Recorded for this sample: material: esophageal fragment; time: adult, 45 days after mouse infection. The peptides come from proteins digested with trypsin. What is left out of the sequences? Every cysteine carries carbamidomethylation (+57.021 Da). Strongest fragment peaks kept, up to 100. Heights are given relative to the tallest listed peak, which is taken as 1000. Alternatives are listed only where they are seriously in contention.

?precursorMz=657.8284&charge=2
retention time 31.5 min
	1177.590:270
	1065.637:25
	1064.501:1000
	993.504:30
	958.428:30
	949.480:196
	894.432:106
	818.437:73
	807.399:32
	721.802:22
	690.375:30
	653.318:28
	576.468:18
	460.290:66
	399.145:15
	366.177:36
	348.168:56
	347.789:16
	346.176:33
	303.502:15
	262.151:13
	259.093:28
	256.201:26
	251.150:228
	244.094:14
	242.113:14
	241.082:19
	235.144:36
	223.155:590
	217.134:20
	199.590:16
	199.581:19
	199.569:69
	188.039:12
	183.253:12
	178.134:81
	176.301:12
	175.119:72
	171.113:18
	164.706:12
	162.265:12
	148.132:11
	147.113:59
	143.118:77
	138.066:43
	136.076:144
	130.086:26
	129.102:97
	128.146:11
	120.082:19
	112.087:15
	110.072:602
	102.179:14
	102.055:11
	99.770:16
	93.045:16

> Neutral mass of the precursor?
Multiplying (m/z − 1.00728) by 2 gives a neutral mass of 1313.642 Da.

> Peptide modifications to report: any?
No modification to report.

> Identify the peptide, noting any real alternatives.
HIDMQTEAITR
Assignment confidence: almost certain, 99%

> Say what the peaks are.
175.119 = y1, 460.290 = y4, 690.375 = y6, 818.437 = y7, 949.480 = y8, 1064.501 = y9, 1177.590 = y10, 251.150 = b2, 366.177 = b3, 348.168 = b3-H2O, 223.155 = a2, 102.055 = Imm-E, 110.072 = Imm-H, 112.087 = Imm-R-NH3

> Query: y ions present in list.
y1, y4, y6, y7, y8, y9 and y10.

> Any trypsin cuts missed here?
The peptide contains none.